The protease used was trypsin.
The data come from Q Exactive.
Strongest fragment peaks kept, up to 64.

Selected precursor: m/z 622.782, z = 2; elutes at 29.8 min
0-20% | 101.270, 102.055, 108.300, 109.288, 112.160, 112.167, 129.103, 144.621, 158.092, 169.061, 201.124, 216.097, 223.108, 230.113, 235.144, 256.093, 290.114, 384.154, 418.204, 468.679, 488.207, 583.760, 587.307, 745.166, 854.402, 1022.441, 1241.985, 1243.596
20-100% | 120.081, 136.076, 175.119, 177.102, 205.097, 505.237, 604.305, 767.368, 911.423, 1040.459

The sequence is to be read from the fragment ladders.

Precursor at m/z 622.782 and 2+, hence neutral mass 1243.549 Da.

From a start of water plus a proton (19.018), the y ions read from the C-terminal end:
y1 175.119: +156.101 = R
y3 418.204: +243.085 = a gap that fits D + Q, or E + N, or G + W (order open)
y4 505.237: +87.033 = S
y5 604.305: +99.068 = V
y6 767.368: +163.063 = Y
y7 854.402: +87.034 = S
y8 911.423: +57.021 = G
y9 1040.459: +129.036 = E
Last y ion to whole peptide (MH+): 204.10 = a gap that fits F + G (order open)

What the steps support is [204.10]EGSYVS[243.085]R; they leave the rest open.

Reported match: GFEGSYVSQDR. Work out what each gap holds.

204.10 = GF (calculated 204.090)
243.085 = QD (calculated 243.086)
Calculated mass 1243.547 Da; observed 1243.549 Da.

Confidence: high
Ions assigned: 102.06 = imm. E | 120.08 = imm. F | 136.08 = imm. Y | 158.09 = y1-NH3 | 175.12 = y1 | 177.10 = a2 | 205.10 = b2 | 216.10 = int SQ | 418.20 = y3 | 488.21 = y4-NH3 | 505.24 = y4 | 604.31 = y5 | 767.37 = y6 | 854.40 = y7 | 911.42 = y8 | 1040.46 = y9